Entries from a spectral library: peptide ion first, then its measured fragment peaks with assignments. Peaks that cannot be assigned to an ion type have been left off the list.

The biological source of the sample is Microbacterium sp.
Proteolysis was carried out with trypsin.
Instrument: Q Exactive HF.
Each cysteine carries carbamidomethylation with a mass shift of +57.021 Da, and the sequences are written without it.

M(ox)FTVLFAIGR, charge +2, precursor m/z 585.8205
(86.10 65) "imm(L/I)"
(120.08 16) "imm(F)"
(175.12 18) "y_1"
(231.11 16) "b_2-CH4SO"
(267.12 100) "a_2"
(295.11 66) "b_2"
(378.15 28) "b_3-H2O"
(416.26 17) "y_4"
(563.33 47) "y_5"
(676.42 92) "y_6"
(775.48 71) "y_7"
(876.53 97) "y_8"
P(correct): 99%

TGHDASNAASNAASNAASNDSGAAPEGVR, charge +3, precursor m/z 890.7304
(186.09 10) "NA internal"
(202.08 20) "SN internal"
(253.09 3) "HD internal"
(257.12 5) "NAA internal"
(273.12 30) "ASN internal"
(296.14 10) "b_3"
(317.11 4) "SND internal"
(331.21 24) "y_3"
(344.16 20) "ASNA internal"
(411.16 11) "b_4"
(482.20 15) "b_5"
(540.28 4) "y_5-NH3"
(557.30 100) "y_5"
(569.23 6) "b_6"
(628.34 44) "y_6"
(683.28 3) "b_7"
(699.38 13) "y_7"
(754.31 20) "b_8"
(756.40 33) "y_8"
(807.34 3) "b_9-H2O"
(825.35 29) "b_9"
(843.43 51) "y_9"
(894.37 4) "b_10-H2O"
(912.38 9) "b_10"
(958.46 26) "y_10"
(1026.42 15) "b_11"
(1055.47 3) "y_11-NH3"
(1072.50 32) "y_11"
(1080.43 4) "b_12-NH3"
(1097.46 19) "b_12"
(1141.52 4) "y_12-H2O"
(1142.51 10) "y_12-NH3"
(1159.54 75) "y_12"
(1168.49 25) "b_13"
(1212.56 5) "y_13-H2O"
(1213.54 5) "y_13-NH3"
(1230.57 54) "y_13"
(1237.53 4) "b_14-H2O"
(1255.54 4) "b_14"
(1301.61 17) "y_14"
(1415.66 10) "y_15"
(1440.62 5) "b_16"
(1502.69 12) "y_16"
(1511.65 5) "b_17"
(1598.67 3) "b_18"
P(correct): 99%

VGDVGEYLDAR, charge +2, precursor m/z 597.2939
(86.10 48) "imm(L/I)"
(129.10 13) "a_2"
(136.08 9) "imm(Y)"
(157.10 31) "b_2"
(175.12 12) "y_1"
(246.16 67) "y_2"
(272.12 91) "b_3"
(637.33 14) "y_5"
(766.37 13) "y_6"
(823.39 100) "y_7"
(1037.48 9) "y_9"
(1094.51 31) "y_10"
P(correct): 99%

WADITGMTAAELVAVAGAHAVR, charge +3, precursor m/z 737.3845
(159.09 100) "imm(W)"
(171.11 6) "VA internal"
(175.12 18) "y_1"
(201.09 7) "AE internal"
(230.13 52) "a_2"
(258.12 33) "b_2"
(345.22 8) "y_3"
(373.15 58) "b_3"
(482.28 7) "y_4"
(610.34 59) "y_6"
(681.38 67) "y_7"
(780.45 51) "y_8"
(851.48 84) "y_9"
(950.55 48) "y_10"
(1063.65 10) "y_11"
(1064.64 10) "y_11 13C"
(1192.67 22) "y_12"
(1263.71 17) "y_13"
(1334.76 7) "y_14"
P(correct): 99%